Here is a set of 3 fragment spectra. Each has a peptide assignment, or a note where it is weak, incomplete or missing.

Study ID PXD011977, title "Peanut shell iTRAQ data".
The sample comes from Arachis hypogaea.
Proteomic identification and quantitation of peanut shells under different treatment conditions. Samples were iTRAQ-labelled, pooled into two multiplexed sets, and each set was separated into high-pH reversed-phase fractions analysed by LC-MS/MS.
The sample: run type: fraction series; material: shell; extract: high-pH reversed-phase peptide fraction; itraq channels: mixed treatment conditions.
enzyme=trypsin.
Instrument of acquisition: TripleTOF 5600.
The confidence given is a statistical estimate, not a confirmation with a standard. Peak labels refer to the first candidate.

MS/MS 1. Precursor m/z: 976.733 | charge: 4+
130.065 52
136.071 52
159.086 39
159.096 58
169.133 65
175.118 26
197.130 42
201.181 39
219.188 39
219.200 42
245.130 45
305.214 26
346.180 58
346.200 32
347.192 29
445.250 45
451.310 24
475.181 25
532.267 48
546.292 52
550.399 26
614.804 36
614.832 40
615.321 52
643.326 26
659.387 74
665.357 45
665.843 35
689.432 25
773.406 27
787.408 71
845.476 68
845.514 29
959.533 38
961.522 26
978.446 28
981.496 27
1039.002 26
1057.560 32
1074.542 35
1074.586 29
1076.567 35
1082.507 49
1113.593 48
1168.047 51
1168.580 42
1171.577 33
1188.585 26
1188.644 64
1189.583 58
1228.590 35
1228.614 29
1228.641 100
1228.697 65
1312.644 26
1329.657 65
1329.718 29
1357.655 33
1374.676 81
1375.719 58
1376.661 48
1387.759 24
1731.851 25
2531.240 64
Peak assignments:
175.12 y1 +R
346.18 y3 +GN
445.25 y4 +V
546.29 y5 +T
659.39 y6 +L
845.48 y8 +SV
959.53 y9 +N
1074.54 y10 +N[Deamidated]
1188.59 y11 +N
1374.68 y12 +W
1113.59 b7
1228.61 b8 +N[Deamidated]
614.80 b8++
1329.66 b9 +T
787.41 b11++ +PF
981.50 b14++ +WTT
1171.58 y11-NH3
1357.66 y12-NH3
1312.64 b9-NH3
Candidates:
- [iTRAQ8plex]-YRPSSAFN[Deamidated]TPFWTTNSGNPVWNN[Deamidated]NSVLTVGNR	low, 50%
- [iTRAQ8plex]-YRPSSAFN[Deamidated]TPFWTTNSGNPVWNNN[Deamidated]SVLTVGNR	very low, 35%
- another sequence or form	very low, 15%
Same sequence; the site is what is uncertain.
Protein's organism: Arachis hypogaea

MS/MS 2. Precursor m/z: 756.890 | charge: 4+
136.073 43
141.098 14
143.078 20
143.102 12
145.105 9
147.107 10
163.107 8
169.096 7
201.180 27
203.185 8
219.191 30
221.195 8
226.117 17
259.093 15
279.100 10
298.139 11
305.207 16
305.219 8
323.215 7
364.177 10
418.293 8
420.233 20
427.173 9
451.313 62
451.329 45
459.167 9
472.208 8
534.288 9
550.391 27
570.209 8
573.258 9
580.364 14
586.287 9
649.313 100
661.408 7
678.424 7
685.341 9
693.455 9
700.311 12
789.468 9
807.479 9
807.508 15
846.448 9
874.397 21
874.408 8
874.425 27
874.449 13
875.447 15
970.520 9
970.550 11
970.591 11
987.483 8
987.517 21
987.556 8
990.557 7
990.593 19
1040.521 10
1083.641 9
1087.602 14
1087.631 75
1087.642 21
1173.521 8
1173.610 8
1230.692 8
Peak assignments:
451.31 y1 +K[iTRAQ8plex]
550.39 y2 +V
807.48 y4 +EQ
970.55 y5 +Y
1083.64 y6 +L
1230.69 y7 +F
534.29 b2 +[iTRAQ8plex]-NN[Deamidated]
649.31 b3 +D
874.43 b5 +PQ
987.52 b6 +L
661.41 y3-NH3
789.47 y4-H2O
1040.52 b7-H2O
136.07 imm(Y)
Candidates:
- [iTRAQ8plex]-NN[Deamidated]DPQLADYIESEFLYEQVK[iTRAQ8plex]	low, 50%
- [iTRAQ8plex]-N[Deamidated]NDPQLADYIESEFLYEQVK[iTRAQ8plex]	low, 50%
Same sequence; the site is what is uncertain.

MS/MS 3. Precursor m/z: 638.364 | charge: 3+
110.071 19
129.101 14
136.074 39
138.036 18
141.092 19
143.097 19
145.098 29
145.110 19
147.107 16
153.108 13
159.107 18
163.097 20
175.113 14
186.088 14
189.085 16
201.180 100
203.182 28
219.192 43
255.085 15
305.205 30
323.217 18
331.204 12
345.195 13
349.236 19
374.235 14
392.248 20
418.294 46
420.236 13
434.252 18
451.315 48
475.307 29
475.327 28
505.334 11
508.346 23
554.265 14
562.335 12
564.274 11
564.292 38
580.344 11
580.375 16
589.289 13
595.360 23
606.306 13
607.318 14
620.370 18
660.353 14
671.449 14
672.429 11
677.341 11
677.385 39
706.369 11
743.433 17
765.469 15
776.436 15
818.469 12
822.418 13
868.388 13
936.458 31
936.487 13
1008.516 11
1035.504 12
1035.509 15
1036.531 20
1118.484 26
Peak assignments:
451.32 y1 +K[iTRAQ8plex]
508.35 y2 +G
595.36 y3 +S
765.47 y5 +AV
392.25 b1 +[iTRAQ8plex]-S
505.33 b2 +I
822.42 b5 +N[Deamidated]N[Deamidated]S
936.46 b6 +N
1035.51 b7 +V
374.24 y5-H2O++
Candidates:
- [iTRAQ8plex]-SIN[Deamidated]N[Deamidated]SNVLAVSGK[iTRAQ8plex]	medium, 80%
- [iTRAQ8plex]-SINN[Deamidated]SN[Deamidated]VLAVSGK[iTRAQ8plex]	very low, 10%
- [iTRAQ8plex]-SIN[Deamidated]NSN[Deamidated]VLAVSGK[iTRAQ8plex]	very low, 5%
Same sequence; the site is what is uncertain.